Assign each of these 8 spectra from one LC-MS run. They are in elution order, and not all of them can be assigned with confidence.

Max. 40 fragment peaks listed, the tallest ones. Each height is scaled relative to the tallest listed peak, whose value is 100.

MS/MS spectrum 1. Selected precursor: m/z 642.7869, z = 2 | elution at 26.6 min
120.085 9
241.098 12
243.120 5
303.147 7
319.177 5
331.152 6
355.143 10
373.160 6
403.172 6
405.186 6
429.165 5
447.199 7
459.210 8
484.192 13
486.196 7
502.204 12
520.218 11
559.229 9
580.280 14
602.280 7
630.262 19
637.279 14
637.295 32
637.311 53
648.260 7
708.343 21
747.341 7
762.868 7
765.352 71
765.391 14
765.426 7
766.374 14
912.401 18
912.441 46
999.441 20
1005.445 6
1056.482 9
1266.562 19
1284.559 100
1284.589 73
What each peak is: no ion series assigned
Likeliest peptide: no confident match
Precursor neutral mass: 1283.559 Da

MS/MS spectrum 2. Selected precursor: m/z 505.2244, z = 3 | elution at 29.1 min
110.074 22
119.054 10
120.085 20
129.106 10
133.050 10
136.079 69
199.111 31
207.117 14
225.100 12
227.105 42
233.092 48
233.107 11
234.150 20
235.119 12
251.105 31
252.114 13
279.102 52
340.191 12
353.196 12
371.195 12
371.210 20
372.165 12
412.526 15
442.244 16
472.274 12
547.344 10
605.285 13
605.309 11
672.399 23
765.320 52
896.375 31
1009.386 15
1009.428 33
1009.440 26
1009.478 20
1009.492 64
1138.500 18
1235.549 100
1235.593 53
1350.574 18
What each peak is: {"1235.549": "y10", "279.102": "b2", "765.320": "y6", "896.375": "y7", "251.105": "a2", "110.074": "imm(H)", "371.210": "y3", "1009.478": "y8", "1350.574": "y11", "1138.500": "y9", "442.244": "y4", "412.526": "y10+++", "353.196": "y3-H2O", "372.165": "YAH internal", "605.309": "y5"}
Likeliest peptide: YDPELMC(+57.02)YAHSK
Confidence: fairly high, 90%
Alternative assignments: n/a
Precursor neutral mass: 1512.651 Da

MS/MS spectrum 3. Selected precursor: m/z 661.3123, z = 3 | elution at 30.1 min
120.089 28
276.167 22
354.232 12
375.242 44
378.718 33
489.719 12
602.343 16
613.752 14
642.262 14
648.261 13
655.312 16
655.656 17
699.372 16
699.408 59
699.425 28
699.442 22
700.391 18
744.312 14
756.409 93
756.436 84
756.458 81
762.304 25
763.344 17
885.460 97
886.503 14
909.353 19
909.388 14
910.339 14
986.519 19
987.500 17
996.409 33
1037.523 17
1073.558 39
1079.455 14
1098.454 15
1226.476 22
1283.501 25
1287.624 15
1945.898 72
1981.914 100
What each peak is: {"1981.914": "prec", "756.436": "y7", "699.408": "y6", "375.242": "y3", "1073.558": "y10", "378.718": "y7++", "996.409": "b9", "762.304": "b7", "1283.501": "b12", "276.167": "y2", "1226.476": "b11", "986.519": "y9", "655.312": "prec-H2O+++", "744.312": "b7-H2O", "1079.455": "b10-H2O", "613.752": "b11++", "642.262": "b12++", "909.388": "b8"}
Likeliest peptide: AADKDTC(+57.02)FSTEGPNLVTR
Confidence: fairly high, 90%
Alternative assignments: n/a
Precursor neutral mass: 1980.915 Da

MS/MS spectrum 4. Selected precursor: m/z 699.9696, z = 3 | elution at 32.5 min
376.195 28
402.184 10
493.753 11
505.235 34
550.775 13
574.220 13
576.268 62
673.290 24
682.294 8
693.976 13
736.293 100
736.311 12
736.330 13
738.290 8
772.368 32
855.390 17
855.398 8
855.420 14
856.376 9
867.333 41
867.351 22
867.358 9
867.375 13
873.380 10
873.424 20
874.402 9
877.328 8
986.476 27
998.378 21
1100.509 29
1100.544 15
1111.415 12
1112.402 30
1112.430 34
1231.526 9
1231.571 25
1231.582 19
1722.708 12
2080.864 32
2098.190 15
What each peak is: {"576.268": "y5", "505.235": "y4", "1112.430": "y9", "772.368": "b7", "376.195": "y3", "986.476": "b9", "673.290": "b6", "867.351": "y7", "998.378": "y8", "873.424": "b8", "1231.582": "b11", "1100.544": "b10", "574.220": "b5", "693.976": "prec-H2O+++", "550.775": "b10++", "1722.708": "b15", "736.311": "y6", "493.753": "b9++", "402.184": "b3", "855.398": "b8-H2O"}
Likeliest peptide: TYHDGVVTINMMC(+57.02)AESNR
Confidence: high, 99%
Alternative assignments: n/a
Precursor neutral mass: 2096.887 Da

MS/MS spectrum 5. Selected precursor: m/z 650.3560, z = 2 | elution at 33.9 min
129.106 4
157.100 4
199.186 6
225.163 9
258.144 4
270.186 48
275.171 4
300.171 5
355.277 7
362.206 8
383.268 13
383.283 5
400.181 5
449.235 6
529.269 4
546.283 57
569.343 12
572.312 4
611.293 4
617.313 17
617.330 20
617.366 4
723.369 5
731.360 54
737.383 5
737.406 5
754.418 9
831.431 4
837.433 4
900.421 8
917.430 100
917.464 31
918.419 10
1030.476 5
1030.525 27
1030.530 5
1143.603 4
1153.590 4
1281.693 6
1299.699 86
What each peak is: {"1299.699": "prec", "546.283": "y5", "731.360": "y7", "270.186": "b3", "917.464": "y8", "617.330": "y6", "383.268": "b4", "569.343": "b5", "754.418": "b7", "362.206": "y3", "900.421": "y8-NH3", "449.235": "y4", "300.171": "IW internal", "737.406": "b7-NH3", "400.181": "PSSQ internal", "1030.530": "y9", "1143.603": "y10", "275.171": "y2", "1153.590": "b11", "157.100": "b2", "258.144": "y2-NH3", "529.269": "y5-NH3", "572.312": "y10++"}
Likeliest peptide: GVLIWNAPSSQK
Confidence: high, 99%
Alternative assignments: n/a
Precursor neutral mass: 1298.697 Da

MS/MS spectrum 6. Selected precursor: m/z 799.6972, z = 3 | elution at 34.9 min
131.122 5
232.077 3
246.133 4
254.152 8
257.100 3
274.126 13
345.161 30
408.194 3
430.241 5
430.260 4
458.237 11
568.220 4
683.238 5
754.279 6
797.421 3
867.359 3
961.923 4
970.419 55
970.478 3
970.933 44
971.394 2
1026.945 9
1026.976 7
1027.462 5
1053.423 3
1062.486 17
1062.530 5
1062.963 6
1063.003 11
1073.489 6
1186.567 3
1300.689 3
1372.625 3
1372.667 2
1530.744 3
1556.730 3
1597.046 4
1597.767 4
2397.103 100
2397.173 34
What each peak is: {"970.419": "y16++", "345.161": "b3", "1062.486": "y18++", "274.126": "b2", "458.237": "b4", "1026.976": "y17++", "754.279": "y6", "683.238": "y5", "568.220": "y4", "961.923": "y16-NH3++", "867.359": "y7", "1530.744": "b13", "1053.423": "y9", "408.194": "y3"}
Likeliest peptide: LC(+57.02)AIPNLRENYGELADC(+57.02)C(+57.02)TK
Confidence: fairly high, 90%
Alternative assignments: n/a
Precursor neutral mass: 2396.070 Da

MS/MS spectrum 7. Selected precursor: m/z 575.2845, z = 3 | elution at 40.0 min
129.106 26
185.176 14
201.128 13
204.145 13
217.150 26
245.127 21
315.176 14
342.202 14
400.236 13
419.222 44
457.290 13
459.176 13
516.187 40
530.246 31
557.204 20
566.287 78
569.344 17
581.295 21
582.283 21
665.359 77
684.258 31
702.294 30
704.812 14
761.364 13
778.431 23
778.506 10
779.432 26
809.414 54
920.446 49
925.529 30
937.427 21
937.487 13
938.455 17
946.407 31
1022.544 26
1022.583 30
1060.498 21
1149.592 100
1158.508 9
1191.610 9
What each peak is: {"566.287": "y5", "665.359": "y6", "419.222": "y4", "516.187": "b6-H2O", "946.407": "b10", "925.529": "y8", "702.294": "b8", "1022.583": "y9", "778.431": "y7"}
Likeliest peptide: SGTC(+57.02)AGPAPFLVFSQGK
Confidence: fairly high, 90%
Alternative assignments: n/a
Precursor neutral mass: 1722.832 Da

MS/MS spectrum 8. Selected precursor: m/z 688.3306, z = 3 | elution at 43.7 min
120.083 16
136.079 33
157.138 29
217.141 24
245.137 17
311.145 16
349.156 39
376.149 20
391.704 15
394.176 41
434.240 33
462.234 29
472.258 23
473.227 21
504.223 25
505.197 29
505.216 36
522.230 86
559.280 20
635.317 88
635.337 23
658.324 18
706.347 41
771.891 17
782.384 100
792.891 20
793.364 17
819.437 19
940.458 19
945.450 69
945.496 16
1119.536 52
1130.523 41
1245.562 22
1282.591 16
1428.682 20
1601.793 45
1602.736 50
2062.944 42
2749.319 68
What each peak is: {"782.384": "y6", "635.317": "y5", "522.230": "y4", "945.450": "y7", "1601.793": "y13", "1130.523": "y9", "706.347": "b7", "394.176": "y3", "505.216": "y4-NH3", "434.240": "a5", "462.234": "b5", "504.223": "y4-H2O", "473.227": "y7++", "1428.682": "b13", "559.280": "b6", "792.891": "y13-NH3++", "819.437": "b8", "120.083": "imm(F)", "391.704": "y6++"}
Likeliest peptide: AIGGYPFLNGQYFIQC(+57.02)SK
Confidence: high, 99%
Alternative assignments: n/a
Precursor neutral mass: 2061.970 Da

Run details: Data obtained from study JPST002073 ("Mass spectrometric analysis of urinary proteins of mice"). The sample was taken from Mus musculus. Recorded for this sample: material: urine. Digestion protease: trypsin. Instrument for these spectra: TripleTOF 5600.